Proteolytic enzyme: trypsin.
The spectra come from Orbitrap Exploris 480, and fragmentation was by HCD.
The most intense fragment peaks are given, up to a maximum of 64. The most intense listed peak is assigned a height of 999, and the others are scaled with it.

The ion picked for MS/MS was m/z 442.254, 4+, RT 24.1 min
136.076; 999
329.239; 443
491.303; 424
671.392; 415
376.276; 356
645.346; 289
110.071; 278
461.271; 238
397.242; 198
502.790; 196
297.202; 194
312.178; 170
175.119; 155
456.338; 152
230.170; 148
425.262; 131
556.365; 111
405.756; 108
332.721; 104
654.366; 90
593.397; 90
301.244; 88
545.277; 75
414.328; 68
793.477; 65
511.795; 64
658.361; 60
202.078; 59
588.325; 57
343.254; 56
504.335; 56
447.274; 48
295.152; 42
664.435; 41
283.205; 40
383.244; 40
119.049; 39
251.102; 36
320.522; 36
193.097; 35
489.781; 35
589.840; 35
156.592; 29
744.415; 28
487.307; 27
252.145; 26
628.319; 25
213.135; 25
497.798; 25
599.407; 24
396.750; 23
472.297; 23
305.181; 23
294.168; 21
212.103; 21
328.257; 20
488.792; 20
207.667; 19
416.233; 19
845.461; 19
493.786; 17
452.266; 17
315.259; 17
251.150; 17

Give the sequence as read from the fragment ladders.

Precursor m/z = 442.254, charge = 4+, neutral mass = 1764.987 Da.

y series, C-terminal residue first, counted from water plus a proton (19.018):
y1 175.119: +156.101 = R
y2 312.178: +137.059 = H
y3 425.262: +113.084 = L/I
y4 588.325: +163.063 = Y
y5 645.346: +57.021 = G
y6 744.415: +99.069 = V
y7 845.461: +101.046 = T
From the end of the y ladder to the whole peptide (MH+): 920.53 = a gap (residues unknown)

Starting from a proton (1.007), the b series reads from the N-terminus:
b1 343.254: +342.247 = L/I with the terminal +229.16
b2 456.338: +113.084 = L/I
b3 593.397: +137.059 = H
b4 664.435: +71.038 = A
b5 793.477: +129.042 = E

Across the two ladders, b 793.477 to the complement of y 845.461: 128.06 = Q

Matched peptide: (+229.16)-ILHAEQTVGYIHR. Calculated mass: 1764.984 Da. Caveat: nothing in these steps tells L from I.

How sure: very strong, 99%
Labelled peaks:
mz,ion
175.12,y1
312.18,y2
156.59,y2²⁺
425.26,y3
213.14,y3²⁺
588.33,y4
645.35,y5
744.42,y6
845.46,y7
343.25,b1
456.34,b2
593.40,b3
297.20,b3²⁺
664.44,b4
332.72,b4²⁺
793.48,b5
397.24,b5²⁺
461.27,b6²⁺
511.80,b7²⁺
589.84,b9²⁺
294.17,y2-H2O
295.15,y2-NH3
628.32,y5-NH3
452.27,b6-H2O²⁺
502.79,b7-H2O²⁺
315.26,a1
251.15,int. LH
110.07,immonium H
136.08,immonium Y
230.17,intact tag